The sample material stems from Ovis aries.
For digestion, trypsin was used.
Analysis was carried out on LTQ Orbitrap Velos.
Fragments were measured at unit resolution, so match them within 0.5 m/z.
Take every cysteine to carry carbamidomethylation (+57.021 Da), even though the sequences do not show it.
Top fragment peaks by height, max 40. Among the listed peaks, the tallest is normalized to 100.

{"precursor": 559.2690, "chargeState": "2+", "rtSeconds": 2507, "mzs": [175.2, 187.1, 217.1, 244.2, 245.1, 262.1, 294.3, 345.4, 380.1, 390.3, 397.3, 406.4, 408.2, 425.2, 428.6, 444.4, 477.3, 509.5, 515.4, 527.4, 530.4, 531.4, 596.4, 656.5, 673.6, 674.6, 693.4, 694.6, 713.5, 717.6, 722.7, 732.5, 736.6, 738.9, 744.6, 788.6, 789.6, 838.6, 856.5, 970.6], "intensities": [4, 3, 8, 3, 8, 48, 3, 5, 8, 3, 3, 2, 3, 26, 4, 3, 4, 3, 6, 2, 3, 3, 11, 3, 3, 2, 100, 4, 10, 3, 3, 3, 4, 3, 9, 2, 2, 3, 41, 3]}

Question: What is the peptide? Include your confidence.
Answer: FNYPSNTFK - 0.99

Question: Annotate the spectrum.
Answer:
  294.3 y2
  596.4 y5
  693.4 y6
  856.5 y7
  970.6 y8
  262.1 b2
  425.2 b3
  838.6 y7-H2O
  244.2 b2-H2O
  245.1 b2-NH3
  408.2 b3-NH3
  397.3 a3
  694.6 y6 iso1